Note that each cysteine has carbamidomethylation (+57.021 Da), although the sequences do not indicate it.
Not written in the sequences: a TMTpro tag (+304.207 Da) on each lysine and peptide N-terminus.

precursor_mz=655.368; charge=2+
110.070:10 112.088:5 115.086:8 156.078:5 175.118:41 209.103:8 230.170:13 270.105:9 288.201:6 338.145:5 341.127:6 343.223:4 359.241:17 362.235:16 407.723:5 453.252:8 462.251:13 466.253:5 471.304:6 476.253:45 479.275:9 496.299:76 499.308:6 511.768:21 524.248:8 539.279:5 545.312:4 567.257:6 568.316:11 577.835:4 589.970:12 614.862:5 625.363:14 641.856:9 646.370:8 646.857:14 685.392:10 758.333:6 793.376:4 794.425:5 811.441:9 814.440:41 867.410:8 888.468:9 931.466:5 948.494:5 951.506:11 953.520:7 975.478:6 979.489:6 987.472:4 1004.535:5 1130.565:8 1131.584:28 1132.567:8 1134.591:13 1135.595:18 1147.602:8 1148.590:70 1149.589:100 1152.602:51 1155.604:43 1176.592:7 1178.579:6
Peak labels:
175.118 y1 +R
288.201 y2 +L
359.241 y3 +A
496.299 y4 +H
811.441 y7 +SVE
948.494 y8 +H
362.235 b1 +G
685.392 b4 +HSV
814.440 b5 +E
407.723 b5^2+
951.506 b6 +H
476.253 b6^2+
511.768 b7^2+ +A
568.316 b8^2+ +L
479.275 y4-NH3
794.425 y7-NH3
931.466 y8-NH3
1004.535 b7-H2O
471.304 a2
646.370 precursor-H2O^2+
646.857 precursor-NH3^2+
338.145 internal-EHA
110.070 immonium H
112.088 immonium R-NH3
Peptide call: GHSVEHALR (confidence 0.99)
Mods: only the fixed ones | Elemental formula: C50[13C]7H93N17[15N]2O16 | Share of listed intensity explained: 41% | Cleavages seen: 7 of 8

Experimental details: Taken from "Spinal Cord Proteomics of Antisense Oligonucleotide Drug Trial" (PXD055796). Sample species: Homo sapiens. Sample conditions: run type: fraction series; material: spinal cord tissue; extract: high-pH reversed-phase peptide fraction; fraction: 60. Proteins were subjected to digestion with trypsin. Instrument: Orbitrap Astral; fragmentation: HCD.